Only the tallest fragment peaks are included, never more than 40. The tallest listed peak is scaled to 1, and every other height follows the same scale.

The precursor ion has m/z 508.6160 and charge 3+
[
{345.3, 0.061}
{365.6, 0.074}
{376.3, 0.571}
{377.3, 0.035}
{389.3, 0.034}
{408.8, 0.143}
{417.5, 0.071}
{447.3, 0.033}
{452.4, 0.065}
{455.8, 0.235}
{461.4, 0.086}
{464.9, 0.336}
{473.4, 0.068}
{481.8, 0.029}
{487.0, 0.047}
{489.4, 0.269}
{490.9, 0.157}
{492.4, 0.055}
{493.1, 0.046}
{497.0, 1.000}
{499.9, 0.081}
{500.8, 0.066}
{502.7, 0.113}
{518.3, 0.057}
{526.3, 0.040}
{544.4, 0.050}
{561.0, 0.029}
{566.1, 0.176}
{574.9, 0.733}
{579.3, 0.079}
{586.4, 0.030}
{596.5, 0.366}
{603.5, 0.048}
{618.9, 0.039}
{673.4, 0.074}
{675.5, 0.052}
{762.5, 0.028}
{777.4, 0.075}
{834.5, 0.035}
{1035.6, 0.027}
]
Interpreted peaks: y1 = 376.3, y1 iso1 = 377.3, b5^2 = 389.3, b6-18^2 = 408.8, b7^2 = 461.4, y7^2 = 473.4, y2 = 489.4, b2 = 492.4, precursor-18^3 = 502.7, b8^2 = 518.3, b9-18^2 = 566.1, b9^2 = 574.9, b3 = 579.3, y3-17 = 586.4, y3 = 603.5, y4-17 = 673.4, b5 = 777.4, b6 = 834.5, b8 = 1035.6
Possible peptides:
1. (+229.16)-MMSPTGSNLK(+229.16), 99%
Modified residues: a TMT 6/10/11-plex tag on the N-terminus and a TMT 6/10/11-plex tag on K10 | Elemental formula: C59[13C]8H116N14[15N]2O19S2 | Mass error: +0.6 ppm | Intensity explained: 48% | Bonds covered: 7 of 9 | Source protein: Zinc finger FYVE domain-containing protein 16 (ZFYVE16, Q7Z3T8) | Protein positions: 813-822 | Taxon: Homo sapiens | Neutral mass: 1522.826 Da | Order not fixed by the main ion series: M1-M2, P4-T5

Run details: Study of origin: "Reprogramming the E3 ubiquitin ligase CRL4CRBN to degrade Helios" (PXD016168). The material is from Homo sapiens. Proteins were proteolysed with trypsin. Instrument: Orbitrap Fusion Lumos, CID. MS2 resolution: low (0.5 m/z tolerance).